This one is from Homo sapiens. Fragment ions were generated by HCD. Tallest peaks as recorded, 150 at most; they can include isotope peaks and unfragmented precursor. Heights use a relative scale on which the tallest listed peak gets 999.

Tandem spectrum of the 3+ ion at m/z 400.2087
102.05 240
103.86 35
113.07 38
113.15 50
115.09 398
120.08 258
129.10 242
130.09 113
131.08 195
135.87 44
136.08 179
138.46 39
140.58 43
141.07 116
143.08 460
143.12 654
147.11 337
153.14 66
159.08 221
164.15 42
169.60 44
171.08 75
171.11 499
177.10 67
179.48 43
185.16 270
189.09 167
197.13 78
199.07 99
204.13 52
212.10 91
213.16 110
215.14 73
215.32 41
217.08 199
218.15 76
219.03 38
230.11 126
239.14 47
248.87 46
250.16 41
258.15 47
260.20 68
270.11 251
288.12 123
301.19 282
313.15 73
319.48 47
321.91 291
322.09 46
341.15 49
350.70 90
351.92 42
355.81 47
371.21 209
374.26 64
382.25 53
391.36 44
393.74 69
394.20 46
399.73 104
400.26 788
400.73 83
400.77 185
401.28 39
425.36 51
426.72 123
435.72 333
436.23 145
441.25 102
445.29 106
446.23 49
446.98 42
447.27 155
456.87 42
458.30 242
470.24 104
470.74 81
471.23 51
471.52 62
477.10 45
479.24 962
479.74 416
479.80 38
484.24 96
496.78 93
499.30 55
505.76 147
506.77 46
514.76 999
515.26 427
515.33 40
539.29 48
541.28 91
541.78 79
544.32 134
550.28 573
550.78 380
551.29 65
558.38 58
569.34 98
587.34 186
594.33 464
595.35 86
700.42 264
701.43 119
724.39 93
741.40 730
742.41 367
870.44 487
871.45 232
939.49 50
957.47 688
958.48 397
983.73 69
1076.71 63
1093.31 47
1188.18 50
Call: VAASEFFRSGK (high, 99%)
Mods: none | Molecular formula: C54H83N15O16 | Bonds covered: 9 of 10 | Source protein: Alpha-enolase (ENO1, P06733) | Organism: Homo sapiens | Neutral mass: 1197.604 Da
Annotated peaks: 102.05 -> imm(E); 115.09 -> internal AA-CO; 120.08 -> imm(F); 129.10 -> y1-H2O; 130.09 -> y1-NH3; 131.08 -> internal AS-CO; 141.07 -> internal AS-H2O; 143.08 -> internal AA; 143.12 -> a2; 147.11 -> y1; 159.08 -> internal AS; 171.11 -> b2; 189.09 -> internal SE-CO; 199.07 -> internal SE-H2O; 204.13 -> y2; 212.10 -> internal AAS-H2O; 217.08 -> internal SE; 230.11 -> internal AAS; 371.21 -> y6++; 426.72 -> y7-H2O++; 435.72 -> y7++; 447.27 -> y4; 470.24 -> y8-H2O++; 470.74 -> y8-H2O++ isotope; 479.24 -> y8++; 479.74 -> y8++ isotope; 514.76 -> y9++; 515.26 -> y9++ isotope; 550.28 -> y10++; 550.78 -> y10++ isotope; 594.33 -> y5; 741.40 -> y6; 742.41 -> y6 isotope; 870.44 -> y7; 871.45 -> y7 isotope; 957.47 -> y8; 958.48 -> y8 isotope